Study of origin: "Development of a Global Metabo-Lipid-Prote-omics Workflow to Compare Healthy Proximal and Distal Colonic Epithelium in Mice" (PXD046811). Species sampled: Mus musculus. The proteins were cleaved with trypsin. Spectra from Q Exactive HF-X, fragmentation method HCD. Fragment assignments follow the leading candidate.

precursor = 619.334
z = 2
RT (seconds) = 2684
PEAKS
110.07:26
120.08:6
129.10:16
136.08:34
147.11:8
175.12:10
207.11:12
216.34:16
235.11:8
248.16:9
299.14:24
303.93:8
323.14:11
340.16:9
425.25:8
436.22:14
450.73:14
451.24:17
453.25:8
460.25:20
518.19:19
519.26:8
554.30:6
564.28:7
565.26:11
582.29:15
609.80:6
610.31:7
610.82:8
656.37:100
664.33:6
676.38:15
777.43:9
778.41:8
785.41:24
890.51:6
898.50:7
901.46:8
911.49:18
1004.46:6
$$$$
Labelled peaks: {"175.12": "y1 +R", "460.25": "y4 +PST", "656.37": "y6 +PV", "785.41": "y7 +E", "898.50": "y8 +L", "340.16": "b3 +KN[Ammonia-loss]N", "453.25": "b4 +L", "582.29": "b5 +E", "778.41": "b7 +PV", "323.14": "b3-NH3", "436.22": "b4-NH3", "564.28": "b5-H2O", "565.26": "b5-NH3", "425.25": "a4", "554.30": "a5", "610.82": "precursor-NH3^2"}
Assignment: KN[Ammonia-loss]NLEPVPSTR [very low] / KNN[Ammonia-loss]LEPVPSTR [very low]